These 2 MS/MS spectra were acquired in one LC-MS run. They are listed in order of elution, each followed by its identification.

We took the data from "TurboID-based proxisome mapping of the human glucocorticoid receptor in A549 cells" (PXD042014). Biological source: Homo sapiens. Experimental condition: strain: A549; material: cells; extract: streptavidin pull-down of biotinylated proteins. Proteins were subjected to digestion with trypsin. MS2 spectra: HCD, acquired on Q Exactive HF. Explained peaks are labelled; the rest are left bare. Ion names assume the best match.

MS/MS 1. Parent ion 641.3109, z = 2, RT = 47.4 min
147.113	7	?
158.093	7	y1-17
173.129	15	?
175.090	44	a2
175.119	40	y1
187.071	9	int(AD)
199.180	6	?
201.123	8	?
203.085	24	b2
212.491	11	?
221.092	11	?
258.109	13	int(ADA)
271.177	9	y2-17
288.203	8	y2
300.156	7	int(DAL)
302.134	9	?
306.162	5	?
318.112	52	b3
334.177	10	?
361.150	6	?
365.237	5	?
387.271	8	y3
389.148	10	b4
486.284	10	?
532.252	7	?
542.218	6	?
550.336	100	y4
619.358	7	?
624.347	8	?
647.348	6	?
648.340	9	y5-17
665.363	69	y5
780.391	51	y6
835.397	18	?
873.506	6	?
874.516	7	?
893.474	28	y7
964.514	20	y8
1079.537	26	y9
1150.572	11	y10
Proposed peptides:
#1 MADALDN(deam)YVIR	high
Explained intensity: 76%; Organism: Homo sapiens

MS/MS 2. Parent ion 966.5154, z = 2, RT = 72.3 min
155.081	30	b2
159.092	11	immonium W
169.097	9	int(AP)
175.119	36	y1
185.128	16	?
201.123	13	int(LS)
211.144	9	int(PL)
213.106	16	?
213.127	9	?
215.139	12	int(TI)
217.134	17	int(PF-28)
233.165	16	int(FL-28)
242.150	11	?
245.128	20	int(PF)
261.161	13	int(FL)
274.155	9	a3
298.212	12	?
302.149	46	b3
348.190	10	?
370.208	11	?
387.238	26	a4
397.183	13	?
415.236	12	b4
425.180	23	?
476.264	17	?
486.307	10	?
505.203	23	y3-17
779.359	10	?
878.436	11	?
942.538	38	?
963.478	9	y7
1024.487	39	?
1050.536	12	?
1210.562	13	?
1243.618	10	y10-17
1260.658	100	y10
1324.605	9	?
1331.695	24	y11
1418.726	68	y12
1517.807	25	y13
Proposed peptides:
#1 GPFLVSAPLSTIINW(diox)ER	fairly high
Explained intensity: 66%